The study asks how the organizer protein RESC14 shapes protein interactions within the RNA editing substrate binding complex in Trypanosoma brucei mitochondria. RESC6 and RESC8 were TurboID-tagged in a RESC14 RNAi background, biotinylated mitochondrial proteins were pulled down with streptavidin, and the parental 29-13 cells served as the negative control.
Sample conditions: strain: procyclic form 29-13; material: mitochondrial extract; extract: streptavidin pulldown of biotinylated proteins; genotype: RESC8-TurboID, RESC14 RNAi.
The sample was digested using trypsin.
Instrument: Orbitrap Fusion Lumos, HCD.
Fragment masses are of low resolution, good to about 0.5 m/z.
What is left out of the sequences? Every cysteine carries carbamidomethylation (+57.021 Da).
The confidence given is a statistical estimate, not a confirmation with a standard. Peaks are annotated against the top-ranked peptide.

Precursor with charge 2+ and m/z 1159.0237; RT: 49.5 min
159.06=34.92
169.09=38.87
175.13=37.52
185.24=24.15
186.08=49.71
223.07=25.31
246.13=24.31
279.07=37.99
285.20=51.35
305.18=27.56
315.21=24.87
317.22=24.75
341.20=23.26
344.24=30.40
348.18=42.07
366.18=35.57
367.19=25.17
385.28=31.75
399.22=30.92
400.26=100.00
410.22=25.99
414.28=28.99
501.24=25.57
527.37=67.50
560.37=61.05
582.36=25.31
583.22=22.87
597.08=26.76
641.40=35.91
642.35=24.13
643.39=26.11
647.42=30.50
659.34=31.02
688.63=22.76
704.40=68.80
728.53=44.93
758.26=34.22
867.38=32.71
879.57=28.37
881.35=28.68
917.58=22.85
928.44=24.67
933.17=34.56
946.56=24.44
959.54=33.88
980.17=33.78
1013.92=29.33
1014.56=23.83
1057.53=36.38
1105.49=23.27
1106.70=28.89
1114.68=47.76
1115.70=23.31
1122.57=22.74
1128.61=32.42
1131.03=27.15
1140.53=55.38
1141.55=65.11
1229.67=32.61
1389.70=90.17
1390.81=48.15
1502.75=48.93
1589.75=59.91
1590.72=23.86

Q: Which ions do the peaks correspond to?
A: 169.09: b2-NH3, 186.08: b2, 246.13: y2, 285.20: b3, 400.26: y4, 414.28: b4, 501.24: a5, 560.37: y5, 582.36: b6-H2O, 647.42: y6, 704.40: y7, 867.38: y8, 928.44: b9, 1014.56: y9, 1128.61: y10, 1229.67: y11, 1389.70: y12, 1390.81: y12 isotope, 1502.75: y13, 1589.75: y14, 1590.72: y14 isotope

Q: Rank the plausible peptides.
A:
* NAVEDAQSICTNFYGSCPGVK (high, 99%)

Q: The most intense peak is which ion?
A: You are looking at y4 at m/z 400.26, which corresponds to the last 4 residues (PGVK), charge 1+.

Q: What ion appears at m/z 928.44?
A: The peak at m/z 928.44 is b9: the first 9 residues (NAVEDAQSI), charge 1+.